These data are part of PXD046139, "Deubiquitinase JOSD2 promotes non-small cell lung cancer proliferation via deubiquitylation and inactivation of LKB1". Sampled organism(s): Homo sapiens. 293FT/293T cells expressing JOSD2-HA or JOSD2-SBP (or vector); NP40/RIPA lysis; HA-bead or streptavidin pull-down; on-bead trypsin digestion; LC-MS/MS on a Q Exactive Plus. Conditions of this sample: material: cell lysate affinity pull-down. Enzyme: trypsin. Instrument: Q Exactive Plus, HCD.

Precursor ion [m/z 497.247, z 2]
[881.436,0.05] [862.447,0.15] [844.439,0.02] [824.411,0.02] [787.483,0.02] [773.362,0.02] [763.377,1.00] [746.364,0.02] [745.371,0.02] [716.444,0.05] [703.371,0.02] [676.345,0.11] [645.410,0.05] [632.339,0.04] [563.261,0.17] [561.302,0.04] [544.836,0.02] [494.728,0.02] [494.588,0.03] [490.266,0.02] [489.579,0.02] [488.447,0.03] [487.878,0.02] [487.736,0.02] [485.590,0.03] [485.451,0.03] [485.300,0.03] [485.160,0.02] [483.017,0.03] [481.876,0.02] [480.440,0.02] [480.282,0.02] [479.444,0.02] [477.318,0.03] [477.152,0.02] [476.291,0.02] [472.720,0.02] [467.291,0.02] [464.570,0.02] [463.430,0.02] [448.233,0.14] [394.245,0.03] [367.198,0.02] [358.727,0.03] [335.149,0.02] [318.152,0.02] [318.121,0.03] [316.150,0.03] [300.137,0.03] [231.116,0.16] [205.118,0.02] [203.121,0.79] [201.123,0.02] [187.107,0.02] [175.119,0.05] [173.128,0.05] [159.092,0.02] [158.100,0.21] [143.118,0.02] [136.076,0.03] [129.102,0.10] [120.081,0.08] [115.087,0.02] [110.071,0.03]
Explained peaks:
- internal-SL-CO, 173.128
- y1, 175.119
- internal-VS, 187.107
- internal-SL, 201.123
- a2, 203.121
- b2, 231.116
- b3-H2O, 300.137
- internal-SLD, 316.150
- y2-NH3, 318.121
- y2, 335.149
- y3, 448.233
- y4, 563.261
- y5, 676.345
- y6-H2O, 745.371
- y6, 763.377
- y7-H2O, 844.439
- y7, 862.447
Best hit: MVSLDIC(+57.02)R - almost certain, 99%
Mods: carbamidomethylation on C7
Formula: C40H72N12O13S2
Calculated mass: 992.4783 Da
Matched intensity: 66%
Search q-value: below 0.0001
Protein: Probable ATP-dependent RNA helicase DDX41 (DDX41, Q9UJV9)
Protein positions: 332-339
Species: Homo sapiens
Measured neutral mass: 992.479 Da
Order taken from the database: none